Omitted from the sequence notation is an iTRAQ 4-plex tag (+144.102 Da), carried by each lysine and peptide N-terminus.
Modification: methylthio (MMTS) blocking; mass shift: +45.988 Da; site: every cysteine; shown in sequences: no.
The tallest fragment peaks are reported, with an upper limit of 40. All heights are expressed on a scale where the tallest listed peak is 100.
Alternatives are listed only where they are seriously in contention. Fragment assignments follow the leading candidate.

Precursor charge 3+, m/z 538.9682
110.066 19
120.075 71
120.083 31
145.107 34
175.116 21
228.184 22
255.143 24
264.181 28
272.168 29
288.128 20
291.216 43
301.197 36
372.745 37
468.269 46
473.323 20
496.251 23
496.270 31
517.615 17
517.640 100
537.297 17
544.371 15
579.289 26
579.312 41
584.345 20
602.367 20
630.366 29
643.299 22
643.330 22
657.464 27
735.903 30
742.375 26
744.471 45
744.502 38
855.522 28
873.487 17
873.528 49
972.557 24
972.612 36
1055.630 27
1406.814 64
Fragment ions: 120.083 immonium F, 175.116 y1, 255.143 y2-NH3, 264.181 a1, 272.168 y2, 372.745 y5(2+), 468.269 a3, 473.323 internal SLK, 496.270 b3, 544.371 y3, 602.367 internal ESLK, 643.299 b4, 657.464 y4, 742.375 b5, 744.471 y5, 855.522 y6-H2O, 873.528 y6, 972.612 y7, 1055.630 y8-CH4SO
Likeliest peptide: FGFM[Oxidation]VESLKPR (99%)
PTMs: oxidation on M4 | Elemental formula: C69[13C]6H119N17[15N]2O18S | Theoretical neutral mass: 1613.8843 Da | Bond coverage: 8 of 10 | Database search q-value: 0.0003 | Source protein: Coatomer subunit gamma (At4g34450, Q0WW26) | Position in protein: 503-513 | Taxon: Arabidopsis thaliana | Observed mass: 1613.883 Da

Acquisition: The sample material stems from Arabidopsis thaliana. The sample: material: root; fraction: SCX fraction 48. Digestion was done with trypsin. Run on TripleTOF 5600.